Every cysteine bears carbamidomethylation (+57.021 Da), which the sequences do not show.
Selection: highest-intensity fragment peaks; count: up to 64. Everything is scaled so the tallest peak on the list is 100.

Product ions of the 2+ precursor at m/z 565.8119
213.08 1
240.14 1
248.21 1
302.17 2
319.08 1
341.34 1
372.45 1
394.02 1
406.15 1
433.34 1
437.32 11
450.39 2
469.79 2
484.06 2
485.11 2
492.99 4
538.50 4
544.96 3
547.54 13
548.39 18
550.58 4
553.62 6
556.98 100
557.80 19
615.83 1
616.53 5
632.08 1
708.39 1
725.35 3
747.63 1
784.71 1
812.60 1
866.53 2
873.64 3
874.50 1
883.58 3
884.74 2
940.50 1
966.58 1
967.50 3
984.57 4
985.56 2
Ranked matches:
* QETRPLSATK, 0.99
Formula: C47H83N15O17 | Share of listed intensity explained: 57% | Backbone bonds with an ion: 5 of 9 | Species: Staphylococcus aureus | Stretches of unproven order: Q1-E2, T3-R4, P5-L6, S7-A8
What each peak is:
- 437.32: y8^2
- 556.98: precursor-18^2
- 616.53: y6
- 725.35: b6
- 873.64: y8
- 874.50: y8+i
- 883.58: b8
- 884.74: b8+i
- 967.50: b9-17
- 984.57: b9
- 985.56: b9+i

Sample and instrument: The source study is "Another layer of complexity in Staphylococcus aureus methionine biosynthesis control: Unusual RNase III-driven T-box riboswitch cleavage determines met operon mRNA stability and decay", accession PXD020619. The sample under study is from Staphylococcus aureus subsp. aureus str. Newman. Conditions of this sample: strain: Newman; material: cells; medium: chemically defined medium without methionine; treatment: methionine addition after methionine deprivation; dose: 10 mM methionine. Proteolysis: trypsin. Fragments were measured at unit resolution, so match them within 0.5 m/z.